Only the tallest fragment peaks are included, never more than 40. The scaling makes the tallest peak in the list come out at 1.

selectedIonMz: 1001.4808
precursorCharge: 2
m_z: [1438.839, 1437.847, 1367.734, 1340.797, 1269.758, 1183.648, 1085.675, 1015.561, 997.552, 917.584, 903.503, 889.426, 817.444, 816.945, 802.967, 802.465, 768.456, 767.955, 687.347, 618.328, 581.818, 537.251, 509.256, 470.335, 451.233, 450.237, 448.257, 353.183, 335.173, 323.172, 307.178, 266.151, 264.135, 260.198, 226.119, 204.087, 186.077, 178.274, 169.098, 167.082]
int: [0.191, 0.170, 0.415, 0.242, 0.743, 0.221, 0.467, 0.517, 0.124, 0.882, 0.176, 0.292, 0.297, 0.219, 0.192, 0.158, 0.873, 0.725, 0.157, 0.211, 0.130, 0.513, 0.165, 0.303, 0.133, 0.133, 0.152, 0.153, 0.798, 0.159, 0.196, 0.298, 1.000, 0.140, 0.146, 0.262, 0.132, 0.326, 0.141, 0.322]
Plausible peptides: no peptide assigned

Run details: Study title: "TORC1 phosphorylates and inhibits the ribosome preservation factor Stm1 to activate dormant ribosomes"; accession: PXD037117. Species listed for the study: Saccharomyces cerevisiae and Homo sapiens. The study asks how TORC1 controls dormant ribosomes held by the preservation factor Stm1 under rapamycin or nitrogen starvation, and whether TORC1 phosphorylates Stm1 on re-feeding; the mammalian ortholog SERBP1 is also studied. Experimental condition: extract: phosphopeptides (Fe(III)-IMAC enrichment). Acquisition was done on Orbitrap Fusion Lumos.